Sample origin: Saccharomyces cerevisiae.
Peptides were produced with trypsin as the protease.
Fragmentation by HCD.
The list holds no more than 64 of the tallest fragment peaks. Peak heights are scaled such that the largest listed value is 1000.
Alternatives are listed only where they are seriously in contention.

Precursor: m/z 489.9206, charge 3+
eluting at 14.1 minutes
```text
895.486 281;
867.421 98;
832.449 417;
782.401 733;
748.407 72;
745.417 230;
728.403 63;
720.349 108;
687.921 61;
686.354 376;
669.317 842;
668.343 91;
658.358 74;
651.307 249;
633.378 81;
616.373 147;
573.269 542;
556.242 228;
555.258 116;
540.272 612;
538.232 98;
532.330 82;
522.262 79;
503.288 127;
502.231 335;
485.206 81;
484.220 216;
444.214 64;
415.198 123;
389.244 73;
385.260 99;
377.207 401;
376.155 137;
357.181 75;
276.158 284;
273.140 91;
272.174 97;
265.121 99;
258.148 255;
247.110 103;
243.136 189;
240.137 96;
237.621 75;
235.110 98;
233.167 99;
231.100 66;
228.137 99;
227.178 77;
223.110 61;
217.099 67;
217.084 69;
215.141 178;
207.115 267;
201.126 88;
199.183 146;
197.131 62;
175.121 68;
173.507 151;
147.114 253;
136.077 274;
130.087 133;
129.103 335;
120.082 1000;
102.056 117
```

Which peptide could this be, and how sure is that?
DKGNSALLEYTEK
Chance of being right: 99%

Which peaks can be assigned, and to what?
669.317,y5
782.401,y6
540.272,y4
573.269,b6
377.207,y3
686.354,b7
129.103,y1-H2O
502.231,b5
276.158,y2
895.486,y7
136.077,imm(Y)
258.148,y2-H2O
147.114,y1
651.307,y5-H2O
556.242,b6-NH3
484.220,b5-H2O
243.136,internal LE
215.141,internal LE-CO
199.183,internal LL-CO
130.087,y1-NH3
415.198,b4
102.056,imm(E)
555.258,b6-H2O
247.110,internal YT-H2O
265.121,internal YT
668.343,b7-H2O
485.206,b5-NH3
522.262,y4-H2O
227.178,internal LL
658.358,a7
231.100,internal TE

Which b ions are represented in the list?
b4, b5, b6 and b7.

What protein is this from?
Histidine biosynthesis trifunctional protein (HIS4, P00815), residues 397 to 409.

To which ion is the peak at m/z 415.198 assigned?
m/z 415.198 corresponds to b4, i.e. the first 4 residues (DKGN), charge 1+.